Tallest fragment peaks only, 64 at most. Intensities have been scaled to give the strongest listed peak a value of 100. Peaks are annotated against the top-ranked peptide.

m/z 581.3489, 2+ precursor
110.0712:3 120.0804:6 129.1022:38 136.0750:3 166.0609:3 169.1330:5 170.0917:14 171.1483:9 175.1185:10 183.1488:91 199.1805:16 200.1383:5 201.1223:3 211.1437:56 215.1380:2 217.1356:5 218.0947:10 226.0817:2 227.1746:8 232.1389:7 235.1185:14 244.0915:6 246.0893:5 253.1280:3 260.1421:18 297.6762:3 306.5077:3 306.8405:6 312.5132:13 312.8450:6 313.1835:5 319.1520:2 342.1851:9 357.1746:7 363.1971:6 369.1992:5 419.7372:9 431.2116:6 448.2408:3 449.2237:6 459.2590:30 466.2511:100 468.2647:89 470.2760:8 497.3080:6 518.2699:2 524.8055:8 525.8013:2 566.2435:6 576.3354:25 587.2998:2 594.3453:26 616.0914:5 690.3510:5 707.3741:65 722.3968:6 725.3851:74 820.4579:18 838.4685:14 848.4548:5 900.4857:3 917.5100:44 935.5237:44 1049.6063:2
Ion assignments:
175.1185,y1 +R
232.1389,y2 +G
369.1992,y3 +H
466.2511,y4 +P
594.3453,y5 +K
297.6762,y5²⁺
725.3851,y6 +M
363.1971,y6²⁺
838.4685,y7 +I
419.7372,y7²⁺
935.5237,y8 +P
468.2647,y8²⁺
524.8055,y9²⁺ +L
227.1746,b2 +LL
448.2408,y4-H2O
449.2237,y4-NH3
199.1805,a2
183.1488,int LP-CO
211.1437,int LP
235.1185,int PH
260.1421,int MK
342.1851,int PIM
470.2760,int PIMK
110.0712,immonium H
Peptide matches: {"LLPIMKPHGR": 0.99}
PTMs: none | Chemical formula: C53H92N16O11S | Precursor mass error: -1.7 ppm | Protein's organism: Homo sapiens | Measured neutral mass: 1160.683 Da | Order not fixed by the main ion series: none

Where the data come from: Organism of origin: Homo sapiens. Fragmentation used: HCD.